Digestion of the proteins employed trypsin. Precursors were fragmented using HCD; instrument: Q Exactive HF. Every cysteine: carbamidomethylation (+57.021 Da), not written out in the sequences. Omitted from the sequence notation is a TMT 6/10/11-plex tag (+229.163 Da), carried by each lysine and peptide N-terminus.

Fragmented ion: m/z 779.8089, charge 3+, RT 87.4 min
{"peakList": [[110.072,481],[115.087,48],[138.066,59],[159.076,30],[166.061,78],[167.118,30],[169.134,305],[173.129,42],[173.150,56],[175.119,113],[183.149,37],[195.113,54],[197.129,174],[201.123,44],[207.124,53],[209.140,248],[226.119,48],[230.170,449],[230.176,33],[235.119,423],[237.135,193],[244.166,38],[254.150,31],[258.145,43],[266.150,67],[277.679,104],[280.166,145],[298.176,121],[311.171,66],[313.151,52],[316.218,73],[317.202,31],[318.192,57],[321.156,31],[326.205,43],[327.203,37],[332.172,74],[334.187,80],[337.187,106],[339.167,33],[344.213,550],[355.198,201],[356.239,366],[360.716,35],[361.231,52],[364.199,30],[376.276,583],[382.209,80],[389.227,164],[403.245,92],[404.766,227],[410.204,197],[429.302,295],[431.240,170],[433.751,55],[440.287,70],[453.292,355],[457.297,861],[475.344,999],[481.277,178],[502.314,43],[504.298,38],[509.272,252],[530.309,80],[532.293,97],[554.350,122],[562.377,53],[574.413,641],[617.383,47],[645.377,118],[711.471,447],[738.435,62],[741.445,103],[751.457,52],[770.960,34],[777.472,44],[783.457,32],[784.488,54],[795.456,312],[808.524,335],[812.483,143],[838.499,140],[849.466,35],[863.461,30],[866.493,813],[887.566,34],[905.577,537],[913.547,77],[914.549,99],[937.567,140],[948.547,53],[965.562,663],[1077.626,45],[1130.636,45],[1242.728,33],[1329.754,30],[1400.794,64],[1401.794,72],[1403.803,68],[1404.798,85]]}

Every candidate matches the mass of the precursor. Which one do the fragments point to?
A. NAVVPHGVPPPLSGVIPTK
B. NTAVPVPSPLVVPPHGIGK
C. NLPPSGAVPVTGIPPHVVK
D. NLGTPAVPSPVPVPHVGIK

Final answer: C, NLPPSGAVPVTGIPPHVVK.

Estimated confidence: firm
Peak annotations:
  110.072 immonium H
  159.076 int. TG
  167.118 int. PP-CO
  169.134 int. VP-CO
  173.129 int. VT-CO
  195.113 int. PP
  197.129 int. VP
  201.123 int. VT
  207.124 int. PH-CO
  209.140 int. HV-CO
  230.170 whole tag
  235.119 int. PH
  237.135 int. HV
  258.145 int. VTG
  280.166 int. PVT-H2O
  298.176 int. PVT
  313.151 int. PSGA
  316.218 a1
  332.172 int. PPH
  334.187 int. PHV
  339.167 int. PPSG
  344.213 b1
  355.198 int. PVTG
  356.239 y4²⁺
  376.276 y1
  404.766 y5²⁺
  410.204 int. PPSGA
  429.302 a2
  431.240 int. PPHV
  453.292 y6²⁺
  457.297 b2
  475.344 y2
  509.272 int. PPSGAV
  530.309 int. PPHVV
  554.350 b3
  574.413 y3
  711.471 y4
  738.435 b5
  795.456 b6
  808.524 y5
  838.499 a7
  849.466 b7-NH3
  866.493 b7
  905.577 y6
  937.567 a8
  965.562 b8